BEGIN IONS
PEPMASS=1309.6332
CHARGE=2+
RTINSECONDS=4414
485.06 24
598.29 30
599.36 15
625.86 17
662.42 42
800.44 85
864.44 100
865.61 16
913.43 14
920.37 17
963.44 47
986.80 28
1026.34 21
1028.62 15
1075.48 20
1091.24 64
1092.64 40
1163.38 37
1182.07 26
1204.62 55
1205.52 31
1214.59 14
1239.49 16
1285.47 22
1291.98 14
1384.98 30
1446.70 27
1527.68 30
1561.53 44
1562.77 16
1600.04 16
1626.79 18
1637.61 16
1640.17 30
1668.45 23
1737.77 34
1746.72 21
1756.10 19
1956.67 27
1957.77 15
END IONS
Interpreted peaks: 662.42 -> y6, 864.44 -> y8, 963.44 -> y9, 1091.24 -> y10, 1204.62 -> y11, 1446.70 -> y13, 1561.53 -> y14, 1746.72 -> y16, 1527.68 -> b14, 1956.67 -> b18, 1637.61 -> b15-H2O, 1737.77 -> b16-NH3, 865.61 -> y8 iso1, 1205.52 -> y11 iso1, 1957.77 -> b18 iso1
What it could be:
1) IESQEGIDNADEILQVSDGLM(+15.99)VAR [0.90]
Elemental formula: C108H180N30O43S | Calculated monoisotopic mass: 2617.2541 Da | Precursor mass error: -0.9 ppm | Share of listed intensity explained: 48% | Bond coverage: 8 of 23 | Neutral mass: 2617.252 Da

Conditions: Protein digestion was performed with trypsin. Data were collected with CID fragmentation on LTQ Orbitrap Velos. Expect fragment mass errors of up to 0.5 m/z.